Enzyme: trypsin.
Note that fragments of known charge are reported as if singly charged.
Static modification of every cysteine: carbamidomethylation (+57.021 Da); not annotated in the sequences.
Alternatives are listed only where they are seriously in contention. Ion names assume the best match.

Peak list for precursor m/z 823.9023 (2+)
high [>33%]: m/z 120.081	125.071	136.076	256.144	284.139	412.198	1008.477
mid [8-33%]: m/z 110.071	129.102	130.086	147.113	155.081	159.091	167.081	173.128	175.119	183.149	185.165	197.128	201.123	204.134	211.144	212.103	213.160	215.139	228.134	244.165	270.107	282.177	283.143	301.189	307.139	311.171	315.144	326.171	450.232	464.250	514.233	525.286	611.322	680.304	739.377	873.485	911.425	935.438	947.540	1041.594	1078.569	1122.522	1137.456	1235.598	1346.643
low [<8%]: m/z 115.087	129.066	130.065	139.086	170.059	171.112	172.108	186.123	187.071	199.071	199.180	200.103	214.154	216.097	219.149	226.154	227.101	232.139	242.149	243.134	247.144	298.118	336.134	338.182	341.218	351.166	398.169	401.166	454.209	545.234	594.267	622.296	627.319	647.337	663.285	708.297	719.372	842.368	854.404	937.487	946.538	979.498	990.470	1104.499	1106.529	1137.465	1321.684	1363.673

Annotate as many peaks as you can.
147.113 = y1 | 244.165 = y2 | 301.189 = y3 | 464.250 = y4 | 611.322 = y5 | 739.377 = y7 | 854.404 = y8 | 911.425 = y9 | 1008.477 = y10 | 1122.522 = y11 | 1235.598 = y12 | 1363.673 = y13 | 284.139 = b2 | 412.198 = b3 | 525.286 = b4 | 129.102 = y1-18 | 130.086 = y1-17 | 226.154 = y2-18 | 990.470 = y10-18 | 622.296 = b5-17 | 256.144 = a2 | 129.066 = internal-GA | 155.081 = internal-PG | 212.103 = internal-NP | 214.154 = internal-QL-28 | 228.134 = internal-LN | 242.149 = internal-QL | 270.107 = internal-PGD | 315.144 = internal-WQ | 398.169 = internal-PGDGA | 545.234 = internal-PGDGAF | 120.081 = imm(F) | 136.076 = imm(Y) | 159.091 = imm(W)

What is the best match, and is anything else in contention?
PWQLNPGDGAFYGPK - very high, 99%